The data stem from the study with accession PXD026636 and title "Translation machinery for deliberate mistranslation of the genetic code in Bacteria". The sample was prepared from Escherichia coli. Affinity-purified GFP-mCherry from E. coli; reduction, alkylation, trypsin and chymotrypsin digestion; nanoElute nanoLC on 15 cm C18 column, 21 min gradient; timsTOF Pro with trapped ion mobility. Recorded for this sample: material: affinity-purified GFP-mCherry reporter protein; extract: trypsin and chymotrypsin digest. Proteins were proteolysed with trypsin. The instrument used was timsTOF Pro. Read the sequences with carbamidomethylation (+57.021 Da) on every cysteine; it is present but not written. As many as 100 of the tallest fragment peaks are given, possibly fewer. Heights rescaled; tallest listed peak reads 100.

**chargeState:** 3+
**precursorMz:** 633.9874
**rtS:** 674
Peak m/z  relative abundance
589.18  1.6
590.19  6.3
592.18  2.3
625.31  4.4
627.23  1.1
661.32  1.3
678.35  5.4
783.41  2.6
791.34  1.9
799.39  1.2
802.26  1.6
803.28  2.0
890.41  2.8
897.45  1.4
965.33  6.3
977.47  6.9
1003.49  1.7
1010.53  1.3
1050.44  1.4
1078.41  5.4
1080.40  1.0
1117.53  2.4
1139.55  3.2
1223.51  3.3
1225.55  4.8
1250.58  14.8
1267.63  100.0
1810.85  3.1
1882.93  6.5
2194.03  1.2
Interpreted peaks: 783.41 is y6, 897.45 is y7, 1010.53 is y8, 791.34 is b7, 890.41 is b8, 1003.49 is b9, 1117.53 is b10
Ranking:
1. TSNHHDVVLNWLKEHA - probable, 90%
Mods: none; Theoretical neutral mass: 1898.9387 Da; Error: +0.9 ppm; Explained intensity: 7%; Backbone bonds with an ion: 4 of 15; Protein match: Putative peroxiredoxin bcp (bcp, P0AE54); Residues: 141-156; Taxon: Escherichia coli; Order not fixed by the main ion series: T1-V7, W11-A16